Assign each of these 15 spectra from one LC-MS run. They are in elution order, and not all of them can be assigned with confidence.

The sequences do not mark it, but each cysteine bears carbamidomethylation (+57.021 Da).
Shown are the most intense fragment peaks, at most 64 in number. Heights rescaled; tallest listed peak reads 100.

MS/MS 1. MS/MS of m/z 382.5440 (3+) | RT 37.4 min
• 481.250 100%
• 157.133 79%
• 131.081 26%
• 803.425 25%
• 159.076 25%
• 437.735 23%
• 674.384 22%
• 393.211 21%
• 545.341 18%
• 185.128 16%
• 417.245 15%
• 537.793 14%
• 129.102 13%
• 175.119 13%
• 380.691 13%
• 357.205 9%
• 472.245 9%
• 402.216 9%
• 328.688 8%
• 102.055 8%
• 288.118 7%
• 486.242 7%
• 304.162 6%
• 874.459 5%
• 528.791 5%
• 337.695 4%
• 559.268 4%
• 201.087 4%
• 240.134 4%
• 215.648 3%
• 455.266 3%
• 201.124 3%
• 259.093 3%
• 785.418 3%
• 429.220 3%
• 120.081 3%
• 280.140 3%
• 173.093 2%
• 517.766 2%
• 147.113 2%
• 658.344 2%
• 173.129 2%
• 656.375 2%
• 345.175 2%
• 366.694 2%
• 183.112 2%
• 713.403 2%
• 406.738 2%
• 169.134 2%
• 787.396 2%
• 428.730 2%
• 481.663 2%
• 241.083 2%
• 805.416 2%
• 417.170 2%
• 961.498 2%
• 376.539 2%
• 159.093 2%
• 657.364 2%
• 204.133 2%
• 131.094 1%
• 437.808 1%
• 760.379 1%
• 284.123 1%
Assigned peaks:
imm(E): 102.055
int. SA-CO: 131.081
a2: 157.133
int. SA: 159.076
int. AE-CO: 173.093
int. LS-CO: 173.129
y1: 175.119
int. LS-H2O: 183.112
b2: 185.128
int. AE: 201.087
int. LS: 201.124
int. EE-H2O: 241.083
int. EE: 259.093
int. SAE: 288.118
y2: 304.162
y5-H2O 2+: 328.688
y5 2+: 337.695
prec-H2O 3+: 376.539
y6-H2O 2+: 393.211
y6 2+: 402.216
y3: 417.245
y7-H2O 2+: 428.730
y7-NH3 2+: 429.220
y7 2+: 437.735
y8 2+: 481.250
y9-H2O 2+: 528.791
y9 2+: 537.793
y4: 545.341
y5-H2O: 656.375
y5: 674.384
y6-H2O: 785.418
y6: 803.425
y7: 874.459
y8: 961.498
Possible identities:
1. ALSAEEKIER (confidence 0.99)

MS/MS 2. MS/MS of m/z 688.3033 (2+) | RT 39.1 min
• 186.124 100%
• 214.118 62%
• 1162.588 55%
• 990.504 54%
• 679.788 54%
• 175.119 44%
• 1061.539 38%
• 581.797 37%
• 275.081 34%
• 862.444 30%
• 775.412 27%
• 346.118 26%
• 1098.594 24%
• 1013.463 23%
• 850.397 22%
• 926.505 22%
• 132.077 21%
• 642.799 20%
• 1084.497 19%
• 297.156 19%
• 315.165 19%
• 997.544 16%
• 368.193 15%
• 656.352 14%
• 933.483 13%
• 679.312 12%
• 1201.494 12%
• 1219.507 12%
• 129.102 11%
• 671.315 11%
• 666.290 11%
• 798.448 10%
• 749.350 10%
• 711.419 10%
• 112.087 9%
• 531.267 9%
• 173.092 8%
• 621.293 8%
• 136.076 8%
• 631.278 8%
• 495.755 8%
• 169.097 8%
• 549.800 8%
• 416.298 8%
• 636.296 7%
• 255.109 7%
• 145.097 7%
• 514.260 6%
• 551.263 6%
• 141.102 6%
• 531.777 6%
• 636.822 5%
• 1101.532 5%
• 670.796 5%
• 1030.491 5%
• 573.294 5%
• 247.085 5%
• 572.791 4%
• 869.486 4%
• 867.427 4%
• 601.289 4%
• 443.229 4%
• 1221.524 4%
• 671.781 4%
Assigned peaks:
imm(R-NH3): 112.087
imm(Y): 136.076
y1: 175.119
a2: 247.085
b2: 275.081
b3: 346.118
y8 2+: 551.263
y4-NH3: 621.293
y9 2+: 631.278
prec-NH3 2+: 679.788
y5-NH3: 749.350
y6-NH3: 850.397
y6: 867.427
y7-NH3: 1013.463
y7: 1030.491
y8-NH3: 1084.497
y8: 1101.532
b9: 1201.494
Possible identities:
1. NCAYTQCFRR (confidence 0.99)
Probable second peptide in the scan: NVTAGASPM[Oxidation]DIKR, 2+, precursor 688.35. Ions: b2 214.118, b3 315.165, y3 416.298, b6 514.260, b7 601.289, y6 775.412, y7 862.444, y8 933.483, y9 990.504, y10 1061.539, y11 1162.588

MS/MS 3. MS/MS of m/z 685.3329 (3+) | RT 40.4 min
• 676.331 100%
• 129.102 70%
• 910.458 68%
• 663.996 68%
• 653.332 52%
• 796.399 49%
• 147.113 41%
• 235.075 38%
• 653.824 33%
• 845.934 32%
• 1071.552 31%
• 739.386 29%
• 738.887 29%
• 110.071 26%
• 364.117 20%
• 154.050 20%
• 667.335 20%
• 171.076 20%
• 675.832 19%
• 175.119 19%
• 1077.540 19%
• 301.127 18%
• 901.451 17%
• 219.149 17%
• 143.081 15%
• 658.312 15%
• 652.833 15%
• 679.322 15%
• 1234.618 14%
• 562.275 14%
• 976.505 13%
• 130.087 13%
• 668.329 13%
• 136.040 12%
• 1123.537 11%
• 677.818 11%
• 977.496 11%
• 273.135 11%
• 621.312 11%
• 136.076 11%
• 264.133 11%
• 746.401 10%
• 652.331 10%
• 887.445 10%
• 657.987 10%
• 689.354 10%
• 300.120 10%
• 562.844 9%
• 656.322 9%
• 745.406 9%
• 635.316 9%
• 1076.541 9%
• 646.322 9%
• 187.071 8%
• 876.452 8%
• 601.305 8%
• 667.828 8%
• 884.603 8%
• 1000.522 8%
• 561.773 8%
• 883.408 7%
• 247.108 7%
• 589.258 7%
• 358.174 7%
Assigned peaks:
y1-H2O: 129.102
y1-NH3: 130.087
y1: 147.113
b2-CH4SO: 171.076
b2: 235.075
b3-CH4SO: 300.120
b3: 364.117
y11 2+: 646.322
y17 3+: 656.322
prec-CH4SO 3+: 663.996
prec-H2O 3+: 679.322
y13 2+: 738.887
y13 2+ 13C: 739.386
y14 2+: 796.399
y15 2+: 845.934
y16-H2O 2+: 901.451
y16 2+: 910.458
Possible identities:
1. SM[Oxidation]EVDGKEIEIDRSNSTK (confidence 0.90)

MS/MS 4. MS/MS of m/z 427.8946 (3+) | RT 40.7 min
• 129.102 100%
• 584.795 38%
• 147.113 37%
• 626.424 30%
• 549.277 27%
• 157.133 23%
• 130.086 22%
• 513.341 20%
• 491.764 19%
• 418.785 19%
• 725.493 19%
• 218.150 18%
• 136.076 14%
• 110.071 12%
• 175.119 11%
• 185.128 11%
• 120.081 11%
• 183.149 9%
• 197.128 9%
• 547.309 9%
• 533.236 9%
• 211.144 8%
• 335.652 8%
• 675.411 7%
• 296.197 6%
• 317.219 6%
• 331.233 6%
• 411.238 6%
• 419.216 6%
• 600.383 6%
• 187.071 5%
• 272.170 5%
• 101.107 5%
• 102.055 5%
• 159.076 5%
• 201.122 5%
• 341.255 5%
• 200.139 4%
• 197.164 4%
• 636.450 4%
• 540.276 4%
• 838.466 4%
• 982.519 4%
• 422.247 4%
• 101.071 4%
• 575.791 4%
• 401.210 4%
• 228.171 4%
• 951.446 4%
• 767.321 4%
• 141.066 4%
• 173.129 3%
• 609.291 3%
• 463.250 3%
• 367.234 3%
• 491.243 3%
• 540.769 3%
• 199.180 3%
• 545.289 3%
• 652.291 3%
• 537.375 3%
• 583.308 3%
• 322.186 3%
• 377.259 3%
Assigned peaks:
imm(K): 101.107
y1-H2O: 129.102
y1-NH3: 130.086
imm(Y): 136.076
y1: 147.113
a2: 157.133
b2: 185.128
y2-H2O: 200.139
y2-NH3: 201.122
y2: 218.150
y3: 331.233
y8 2+: 463.250
y9 2+: 491.764
y10-H2O 2+: 540.276
y10-NH3 2+: 540.769
y5: 547.309
y10 2+: 549.277
y11-H2O 2+: 575.791
y11 2+: 584.795
y7: 838.466
b9: 951.446
y9: 982.519
Possible identities:
1. LADGSYKTDLAK (confidence 0.99)
Source protein: RagB/SusD family nutrient uptake outer membrane protein (DWX27_02350, A0A3E4KP37)
Taxon: Bacteroides intestinalis
Probable second peptide in the scan: KVLPVVAK, 2+, precursor 427.30. Ions: b2 228.171, y3 317.219, b3 341.255, y5 513.341, b5 537.375, y6 626.424, y7 725.493

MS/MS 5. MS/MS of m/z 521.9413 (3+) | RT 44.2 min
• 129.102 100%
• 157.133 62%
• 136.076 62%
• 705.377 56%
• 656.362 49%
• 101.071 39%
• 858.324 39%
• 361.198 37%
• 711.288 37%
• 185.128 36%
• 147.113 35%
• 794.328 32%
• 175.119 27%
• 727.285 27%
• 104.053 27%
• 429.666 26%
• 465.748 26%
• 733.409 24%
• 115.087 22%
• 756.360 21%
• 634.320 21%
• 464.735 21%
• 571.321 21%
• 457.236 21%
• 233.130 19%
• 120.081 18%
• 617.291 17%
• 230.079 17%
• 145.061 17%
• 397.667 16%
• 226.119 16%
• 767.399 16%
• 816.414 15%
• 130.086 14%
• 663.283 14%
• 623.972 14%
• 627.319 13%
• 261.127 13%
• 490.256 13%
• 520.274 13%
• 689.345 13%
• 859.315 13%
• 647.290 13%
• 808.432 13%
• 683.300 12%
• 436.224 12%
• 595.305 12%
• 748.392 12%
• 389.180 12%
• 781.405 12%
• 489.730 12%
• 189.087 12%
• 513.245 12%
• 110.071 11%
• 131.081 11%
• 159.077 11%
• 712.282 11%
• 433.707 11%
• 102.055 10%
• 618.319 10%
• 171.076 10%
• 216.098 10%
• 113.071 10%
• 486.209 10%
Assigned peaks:
imm(Q): 101.071
imm(E): 102.055
y1-H2O: 129.102
y1-NH3: 130.086
imm(Y): 136.076
y1: 147.113
y8-NH3 2+: 457.236
y8 2+: 465.748
b4: 520.274
b5-NH3: 617.291
b5: 634.320
y6: 705.377
y7-NH3: 816.414
Possible identities:
1. YKLDNPQSTQLEK (confidence 0.90)

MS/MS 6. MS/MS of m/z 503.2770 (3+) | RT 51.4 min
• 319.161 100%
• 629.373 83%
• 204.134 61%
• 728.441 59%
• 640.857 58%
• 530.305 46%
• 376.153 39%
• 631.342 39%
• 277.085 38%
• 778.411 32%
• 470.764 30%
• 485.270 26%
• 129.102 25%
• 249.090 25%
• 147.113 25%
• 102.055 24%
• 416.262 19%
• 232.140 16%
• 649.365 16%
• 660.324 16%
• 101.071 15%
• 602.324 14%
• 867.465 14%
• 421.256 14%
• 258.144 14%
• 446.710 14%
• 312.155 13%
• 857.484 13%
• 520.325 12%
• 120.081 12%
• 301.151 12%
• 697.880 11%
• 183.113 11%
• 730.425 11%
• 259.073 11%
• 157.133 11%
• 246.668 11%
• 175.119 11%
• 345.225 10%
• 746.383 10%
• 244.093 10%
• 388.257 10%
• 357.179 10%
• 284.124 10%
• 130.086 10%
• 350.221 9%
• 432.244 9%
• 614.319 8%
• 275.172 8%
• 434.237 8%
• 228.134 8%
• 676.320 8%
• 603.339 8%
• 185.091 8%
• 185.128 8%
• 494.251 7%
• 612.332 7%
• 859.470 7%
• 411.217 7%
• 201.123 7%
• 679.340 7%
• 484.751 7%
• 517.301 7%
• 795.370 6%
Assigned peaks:
imm(Q): 101.071
imm(E): 102.055
y1-H2O: 129.102
y1-NH3: 130.086
y1: 147.113
y2-NH3: 258.144
y2: 275.172
b3: 350.221
y3: 388.257
b4: 421.256
y4: 517.301
b5: 520.325
y5-NH3: 614.319
y5: 631.342
b6: 649.365
b7: 778.411
b8-H2O: 859.470
Possible identities:
1. VLHAVEEVNELQK (confidence 0.99)
Probable second peptide in the scan: M[Oxidation]EVVNALGR, 2+, precursor 502.76. Ions: y1 175.119, y2 232.140, b2 277.085, y3 345.225, b3 376.153, y4 416.262, y5 530.305, y6 629.373, y7 728.441, y8 857.484

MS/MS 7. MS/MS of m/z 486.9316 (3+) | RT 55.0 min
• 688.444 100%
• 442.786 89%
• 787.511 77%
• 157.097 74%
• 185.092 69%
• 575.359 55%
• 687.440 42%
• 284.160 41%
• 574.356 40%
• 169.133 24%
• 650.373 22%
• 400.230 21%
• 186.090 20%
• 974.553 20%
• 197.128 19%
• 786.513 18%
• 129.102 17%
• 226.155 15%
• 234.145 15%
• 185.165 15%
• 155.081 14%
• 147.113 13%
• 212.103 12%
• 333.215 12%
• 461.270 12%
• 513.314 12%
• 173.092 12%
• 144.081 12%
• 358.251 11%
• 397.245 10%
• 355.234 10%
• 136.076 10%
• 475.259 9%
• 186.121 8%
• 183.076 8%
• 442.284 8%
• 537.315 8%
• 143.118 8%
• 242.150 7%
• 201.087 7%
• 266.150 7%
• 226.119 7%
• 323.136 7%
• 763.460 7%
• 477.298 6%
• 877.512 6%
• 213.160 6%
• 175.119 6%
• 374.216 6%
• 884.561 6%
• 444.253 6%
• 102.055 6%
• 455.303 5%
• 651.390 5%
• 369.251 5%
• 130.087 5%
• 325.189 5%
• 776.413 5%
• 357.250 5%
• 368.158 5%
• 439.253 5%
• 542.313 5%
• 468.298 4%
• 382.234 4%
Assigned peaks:
a1: 102.055
a2: 173.092
y1: 175.119
b2-H2O: 183.076
b2: 201.087
b4-H2O: 368.158
y6 2+: 382.234
y3: 400.230
y7 2+: 439.253
y4: 513.314
y9 2+: 537.315
y5: 650.373
y6: 763.460
y8: 974.553
Possible identities:
1. EAANVPNIHLPQR (confidence 0.90)
Probable second peptide in the scan: SPVILQVSK, 2+, precursor 485.80. Ions: y1 147.113, b2 185.092, y2 234.145, b3 284.160, y3 333.215, b4 397.245, y4 461.270, y5 574.356, y6 687.440, y7 786.513

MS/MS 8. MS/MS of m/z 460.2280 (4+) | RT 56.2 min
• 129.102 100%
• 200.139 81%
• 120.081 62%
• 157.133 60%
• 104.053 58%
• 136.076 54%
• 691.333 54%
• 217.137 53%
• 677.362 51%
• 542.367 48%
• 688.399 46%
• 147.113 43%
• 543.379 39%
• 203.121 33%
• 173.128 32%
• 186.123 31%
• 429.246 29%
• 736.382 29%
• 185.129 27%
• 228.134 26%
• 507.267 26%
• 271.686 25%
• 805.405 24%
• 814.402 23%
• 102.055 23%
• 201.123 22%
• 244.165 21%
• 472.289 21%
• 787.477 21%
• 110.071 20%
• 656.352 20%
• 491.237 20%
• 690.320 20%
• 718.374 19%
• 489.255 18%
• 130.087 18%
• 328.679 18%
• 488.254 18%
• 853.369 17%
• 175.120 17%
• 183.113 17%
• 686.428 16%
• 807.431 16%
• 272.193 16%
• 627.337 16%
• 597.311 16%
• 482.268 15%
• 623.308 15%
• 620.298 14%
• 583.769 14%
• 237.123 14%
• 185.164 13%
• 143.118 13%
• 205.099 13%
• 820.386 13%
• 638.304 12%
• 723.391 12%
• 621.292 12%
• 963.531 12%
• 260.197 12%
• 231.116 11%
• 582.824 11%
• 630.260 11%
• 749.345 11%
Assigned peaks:
imm(E): 102.055
imm(H): 110.071
imm(F): 120.081
y1-H2O: 129.102
y1-NH3: 130.087
imm(Y): 136.076
y1: 147.113
y2: 260.197
b10 2+: 583.769
Possible identities:
1. YAHPFHINADEPDALK (confidence 0.60)

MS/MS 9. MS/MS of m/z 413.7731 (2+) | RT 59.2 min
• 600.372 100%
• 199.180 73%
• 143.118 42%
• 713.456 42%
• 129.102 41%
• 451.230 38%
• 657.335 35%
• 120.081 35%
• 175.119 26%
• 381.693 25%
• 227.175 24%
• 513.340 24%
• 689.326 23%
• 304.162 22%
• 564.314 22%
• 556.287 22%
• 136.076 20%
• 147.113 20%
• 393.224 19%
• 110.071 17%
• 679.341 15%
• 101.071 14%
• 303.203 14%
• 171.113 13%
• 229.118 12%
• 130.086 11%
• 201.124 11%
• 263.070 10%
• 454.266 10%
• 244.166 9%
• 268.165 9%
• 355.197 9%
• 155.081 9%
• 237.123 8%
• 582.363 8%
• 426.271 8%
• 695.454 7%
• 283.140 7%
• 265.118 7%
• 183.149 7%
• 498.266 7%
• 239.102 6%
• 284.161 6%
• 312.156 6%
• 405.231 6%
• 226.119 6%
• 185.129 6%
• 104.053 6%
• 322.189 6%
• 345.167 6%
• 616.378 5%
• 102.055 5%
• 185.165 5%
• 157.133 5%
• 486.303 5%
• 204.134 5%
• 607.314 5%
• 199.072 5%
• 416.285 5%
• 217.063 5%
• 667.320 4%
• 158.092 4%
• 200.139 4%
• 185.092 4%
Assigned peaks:
y1-H2O: 129.102
y1-NH3: 130.086
y1: 147.113
a2: 199.180
b2: 227.175
int. PLG: 268.165
y3: 303.203
int. SPLG: 355.197
y4: 416.285
y5: 513.340
y6-H2O: 582.363
y6: 600.372
y7: 713.456
Possible identities:
1. ILSPLGVK (confidence 0.99)

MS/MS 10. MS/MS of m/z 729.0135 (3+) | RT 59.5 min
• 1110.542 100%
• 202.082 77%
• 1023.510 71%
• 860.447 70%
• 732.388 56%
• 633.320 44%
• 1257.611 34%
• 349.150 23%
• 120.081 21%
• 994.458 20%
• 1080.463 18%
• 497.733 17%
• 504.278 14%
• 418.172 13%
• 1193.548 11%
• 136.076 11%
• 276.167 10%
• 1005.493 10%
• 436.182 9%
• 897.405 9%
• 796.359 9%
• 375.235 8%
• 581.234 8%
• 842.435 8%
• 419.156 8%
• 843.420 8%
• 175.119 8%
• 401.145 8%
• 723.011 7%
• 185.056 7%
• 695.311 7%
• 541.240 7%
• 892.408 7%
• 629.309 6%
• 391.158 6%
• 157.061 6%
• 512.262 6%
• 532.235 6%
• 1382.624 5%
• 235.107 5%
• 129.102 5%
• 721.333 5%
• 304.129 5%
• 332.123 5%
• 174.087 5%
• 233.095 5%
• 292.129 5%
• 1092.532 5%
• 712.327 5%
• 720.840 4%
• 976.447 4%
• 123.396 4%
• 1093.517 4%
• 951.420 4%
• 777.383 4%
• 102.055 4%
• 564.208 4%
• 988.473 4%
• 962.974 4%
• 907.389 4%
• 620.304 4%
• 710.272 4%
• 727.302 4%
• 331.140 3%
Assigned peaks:
a1: 102.055
y1-H2O: 129.102
a2: 233.095
b9-H2O 2+: 532.235
b9 2+: 541.240
prec-H2O 3+: 723.011
y6: 777.383
y7: 892.408
y16 2+: 962.974
y8-NH3: 988.473
y8: 1005.493
Possible identities:
1. EMNEKTPHNVIDIMEEQK (confidence 0.90)
Source protein: CTP synthase (pyrG, A0A6N2SFB1)
Taxon: Bacteroides intestinalis
Probable second peptide in the scan: SNFSYQVEEVTR, 2+, precursor 729.85. Ions: y1 175.119, b2 202.082, y2 276.167, b3 349.150, y3 375.235, b4 436.182, y4 504.278, y5 633.320, b6 727.302, y6 732.388, y7 860.447, y8 1023.510, y9 1110.542, y10 1257.611

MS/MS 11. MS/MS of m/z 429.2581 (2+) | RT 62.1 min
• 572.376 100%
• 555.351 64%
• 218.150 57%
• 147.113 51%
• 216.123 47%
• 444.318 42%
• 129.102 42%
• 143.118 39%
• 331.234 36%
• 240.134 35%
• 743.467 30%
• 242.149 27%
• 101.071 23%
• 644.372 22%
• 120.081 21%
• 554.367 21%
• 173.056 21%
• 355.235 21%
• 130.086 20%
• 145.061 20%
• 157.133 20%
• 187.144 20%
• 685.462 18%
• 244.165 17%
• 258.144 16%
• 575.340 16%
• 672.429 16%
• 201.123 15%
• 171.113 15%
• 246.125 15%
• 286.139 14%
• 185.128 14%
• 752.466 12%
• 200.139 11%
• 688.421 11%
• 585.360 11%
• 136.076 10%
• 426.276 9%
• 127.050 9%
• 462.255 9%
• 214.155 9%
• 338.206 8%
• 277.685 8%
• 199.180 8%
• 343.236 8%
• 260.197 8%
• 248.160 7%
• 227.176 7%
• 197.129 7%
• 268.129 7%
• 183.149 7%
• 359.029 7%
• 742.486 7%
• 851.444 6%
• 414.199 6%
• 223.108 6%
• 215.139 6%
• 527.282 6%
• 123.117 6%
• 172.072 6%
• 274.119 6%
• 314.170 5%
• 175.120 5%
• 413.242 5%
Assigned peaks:
imm(Q): 101.071
y1-H2O: 129.102
y1-NH3: 130.086
int. GI-CO: 143.118
a2: 145.061
y1: 147.113
int. IA-CO: 157.133
int. GI: 171.113
b2: 173.056
int. IA: 185.128
int. LI-CO: 199.180
y2-H2O: 200.139
y2-NH3: 201.123
int. IQ-CO: 214.155
y2: 218.150
int. LI: 227.176
int. IQ: 242.149
a3: 258.144
b3-H2O: 268.129
b3: 286.139
y3: 331.234
y6 2+: 343.236
int. IQL: 355.235
b4: 414.199
y4: 444.318
b5: 527.282
y5-NH3: 555.351
y5: 572.376
y6: 685.462
y7: 742.486
Possible identities:
1. DGIQLIAK (confidence 0.99)

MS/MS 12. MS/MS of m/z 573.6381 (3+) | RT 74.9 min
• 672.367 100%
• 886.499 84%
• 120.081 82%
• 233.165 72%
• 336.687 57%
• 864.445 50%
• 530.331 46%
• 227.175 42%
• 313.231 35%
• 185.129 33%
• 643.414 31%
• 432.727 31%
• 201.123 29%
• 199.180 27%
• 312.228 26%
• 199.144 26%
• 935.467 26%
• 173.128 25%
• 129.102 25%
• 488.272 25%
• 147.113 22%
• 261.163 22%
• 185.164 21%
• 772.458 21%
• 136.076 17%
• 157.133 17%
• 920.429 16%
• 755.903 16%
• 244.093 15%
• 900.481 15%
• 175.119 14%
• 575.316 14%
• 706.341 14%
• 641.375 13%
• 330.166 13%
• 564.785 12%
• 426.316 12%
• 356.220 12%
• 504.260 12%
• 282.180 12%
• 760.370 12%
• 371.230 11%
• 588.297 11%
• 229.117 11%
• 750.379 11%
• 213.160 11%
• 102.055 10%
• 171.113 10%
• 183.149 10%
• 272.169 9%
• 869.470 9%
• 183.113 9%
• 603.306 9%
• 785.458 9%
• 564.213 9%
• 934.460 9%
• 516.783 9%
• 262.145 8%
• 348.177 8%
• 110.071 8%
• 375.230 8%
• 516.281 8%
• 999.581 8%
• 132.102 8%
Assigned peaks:
y1-H2O: 129.102
imm(Y): 136.076
y1: 147.113
a2: 173.128
b2-H2O: 183.113
b2: 201.123
b3-H2O: 282.180
y7 2+: 336.687
b4: 371.230
b5-H2O: 516.281
y6: 575.316
y7: 672.367
b7: 706.341
y8: 785.458
y9: 900.481
b9: 934.460
Possible identities:
1. VTVAYGDIDLPANATAK (confidence 0.99)
Probable second peptide in the scan: FLNEIGGGIVK, 2+, precursor 573.83. Ions: y6 530.331, y7 643.414, y8 772.458, y9 886.499, y10 999.581

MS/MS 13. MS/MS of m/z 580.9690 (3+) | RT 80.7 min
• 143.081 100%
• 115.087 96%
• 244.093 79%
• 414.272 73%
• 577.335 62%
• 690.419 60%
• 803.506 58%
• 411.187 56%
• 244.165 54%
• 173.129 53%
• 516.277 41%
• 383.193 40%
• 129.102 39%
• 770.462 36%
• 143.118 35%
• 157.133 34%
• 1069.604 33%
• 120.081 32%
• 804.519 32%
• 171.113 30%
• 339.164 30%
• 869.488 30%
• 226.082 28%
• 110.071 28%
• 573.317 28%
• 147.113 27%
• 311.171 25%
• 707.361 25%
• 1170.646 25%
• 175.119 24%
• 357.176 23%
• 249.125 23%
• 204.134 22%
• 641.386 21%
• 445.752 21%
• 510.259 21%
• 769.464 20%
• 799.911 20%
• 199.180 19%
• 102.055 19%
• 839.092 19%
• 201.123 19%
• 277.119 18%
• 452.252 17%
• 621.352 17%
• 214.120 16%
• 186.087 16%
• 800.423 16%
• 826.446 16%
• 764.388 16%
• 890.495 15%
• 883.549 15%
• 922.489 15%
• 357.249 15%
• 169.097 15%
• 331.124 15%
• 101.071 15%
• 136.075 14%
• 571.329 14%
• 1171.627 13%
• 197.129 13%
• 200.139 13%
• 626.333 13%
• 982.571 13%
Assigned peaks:
imm(H): 110.071
a2: 115.087
imm(F): 120.081
y1-H2O: 129.102
b2: 143.081
y1: 147.113
b3: 214.120
y2: 244.165
y3: 357.249
y11 2+: 621.352
y14 2+: 764.388
y15 2+: 799.911
y7: 869.488
y8: 982.571
y9: 1069.604
y10: 1170.646
Possible identities:
1. AAANGDATSLDLFHLPK (confidence 0.99)
Probable second peptide in the scan: ENILIYPIGK, 2+, precursor 580.33. Ions: y2 204.134, b2 244.093, b3 357.176, y4 414.272, y5 577.335, y6 690.419, y7 803.506

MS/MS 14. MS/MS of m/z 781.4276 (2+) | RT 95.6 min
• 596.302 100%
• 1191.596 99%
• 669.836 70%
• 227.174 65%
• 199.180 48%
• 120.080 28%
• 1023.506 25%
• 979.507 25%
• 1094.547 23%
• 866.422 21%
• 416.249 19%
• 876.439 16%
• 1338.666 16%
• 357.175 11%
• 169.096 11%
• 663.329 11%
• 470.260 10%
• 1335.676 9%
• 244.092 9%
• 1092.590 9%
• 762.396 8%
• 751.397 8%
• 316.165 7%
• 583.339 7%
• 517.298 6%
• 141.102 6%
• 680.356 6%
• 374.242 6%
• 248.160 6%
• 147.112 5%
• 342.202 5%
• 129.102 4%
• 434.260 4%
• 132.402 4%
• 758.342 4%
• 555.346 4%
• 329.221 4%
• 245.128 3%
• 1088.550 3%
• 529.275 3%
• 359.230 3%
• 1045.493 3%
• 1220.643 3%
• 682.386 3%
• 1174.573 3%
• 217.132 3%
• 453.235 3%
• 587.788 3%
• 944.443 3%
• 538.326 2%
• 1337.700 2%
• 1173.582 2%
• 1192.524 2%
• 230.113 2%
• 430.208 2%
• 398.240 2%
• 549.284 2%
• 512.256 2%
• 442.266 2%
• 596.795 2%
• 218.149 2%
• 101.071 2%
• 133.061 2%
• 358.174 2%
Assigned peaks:
imm(Q): 101.071
y1-H2O: 129.102
y1: 147.112
a2: 199.180
y2: 218.149
b2: 227.174
b3: 342.202
int. LDQ: 357.175
y4-H2O: 398.240
y4: 416.249
a4: 442.266
b4-NH3: 453.235
b4: 470.260
y5: 517.298
a5: 555.346
b5: 583.339
y6-NH3: 663.329
y6: 680.356
y7: 751.397
y8: 866.422
y9: 979.507
y10: 1092.590
y11: 1220.643
y12: 1335.676
Possible identities:
1. LLDQLLDAYTPTAK (confidence 0.99)

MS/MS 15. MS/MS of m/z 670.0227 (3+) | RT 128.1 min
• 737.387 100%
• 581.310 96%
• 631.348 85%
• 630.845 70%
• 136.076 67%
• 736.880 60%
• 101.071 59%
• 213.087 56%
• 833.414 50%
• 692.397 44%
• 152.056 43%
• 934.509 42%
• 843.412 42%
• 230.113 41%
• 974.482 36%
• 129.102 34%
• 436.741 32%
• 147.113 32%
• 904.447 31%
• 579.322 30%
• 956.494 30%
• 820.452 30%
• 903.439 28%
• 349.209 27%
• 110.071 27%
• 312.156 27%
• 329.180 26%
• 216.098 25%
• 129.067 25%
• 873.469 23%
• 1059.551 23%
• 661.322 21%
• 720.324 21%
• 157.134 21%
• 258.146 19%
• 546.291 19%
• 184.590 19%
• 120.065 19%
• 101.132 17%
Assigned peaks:
a2: 101.071
b2: 129.067
y1-H2O: 129.102
imm(Y): 136.076
y1: 147.113
b3: 216.098
int. ASA: 230.113
y3: 349.209
y5: 579.322
y6: 692.397
y8: 820.452
b10: 833.414
y9: 934.509
y11-NH3: 1059.551
Possible identities:
1. GASAAALYGAVAANGAIMVTTK (confidence 0.90)

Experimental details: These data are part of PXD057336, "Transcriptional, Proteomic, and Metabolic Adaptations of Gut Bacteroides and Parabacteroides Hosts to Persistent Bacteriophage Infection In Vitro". Digested with trypsin. Spectra from Orbitrap Exploris 480, fragmentation method HCD.